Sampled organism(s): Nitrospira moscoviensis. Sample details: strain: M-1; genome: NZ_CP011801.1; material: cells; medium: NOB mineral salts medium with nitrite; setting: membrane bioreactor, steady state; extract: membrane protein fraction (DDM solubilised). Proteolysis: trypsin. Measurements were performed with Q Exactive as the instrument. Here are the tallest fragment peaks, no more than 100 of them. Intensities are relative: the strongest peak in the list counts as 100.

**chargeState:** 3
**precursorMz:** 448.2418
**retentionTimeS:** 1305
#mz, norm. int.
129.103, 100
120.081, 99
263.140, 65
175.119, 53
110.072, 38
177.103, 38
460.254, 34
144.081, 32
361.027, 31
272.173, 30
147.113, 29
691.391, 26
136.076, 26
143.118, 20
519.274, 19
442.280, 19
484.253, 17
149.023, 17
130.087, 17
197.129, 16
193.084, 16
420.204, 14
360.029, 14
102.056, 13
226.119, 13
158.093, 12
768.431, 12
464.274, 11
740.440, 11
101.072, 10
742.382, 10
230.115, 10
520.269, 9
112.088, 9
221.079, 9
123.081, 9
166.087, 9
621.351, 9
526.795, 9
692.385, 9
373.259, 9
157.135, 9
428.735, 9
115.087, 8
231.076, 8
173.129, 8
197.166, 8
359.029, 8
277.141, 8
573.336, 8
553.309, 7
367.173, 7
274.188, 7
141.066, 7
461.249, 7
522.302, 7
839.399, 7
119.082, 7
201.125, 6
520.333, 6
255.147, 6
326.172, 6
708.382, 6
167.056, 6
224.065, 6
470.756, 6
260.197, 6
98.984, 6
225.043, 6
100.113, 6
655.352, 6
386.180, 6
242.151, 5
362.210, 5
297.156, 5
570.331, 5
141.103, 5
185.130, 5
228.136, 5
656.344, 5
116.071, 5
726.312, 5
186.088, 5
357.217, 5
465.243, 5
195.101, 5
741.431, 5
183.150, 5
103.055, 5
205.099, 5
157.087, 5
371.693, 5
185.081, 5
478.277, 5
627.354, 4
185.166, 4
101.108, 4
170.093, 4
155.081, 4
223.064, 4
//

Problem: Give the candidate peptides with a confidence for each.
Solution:
1. KLDNRDPQLPF, 0.98

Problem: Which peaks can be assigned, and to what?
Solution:
- 120.081: imm F
- 263.140: y(2)
- 484.253: b(8) 2+
- 101.072: imm Q
- 742.382: b(6)
- 112.088: imm R-NH3
- 166.087: y(1)
- 357.217: b(3)
- 371.693: b(6) 2+
- 627.354: b(5)
- 101.108: a(1)

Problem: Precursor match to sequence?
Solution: m/z (calc) = 448.2420; error = -0.4 ppm.

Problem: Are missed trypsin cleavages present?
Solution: Yes: after K1 and R5 (2 in all).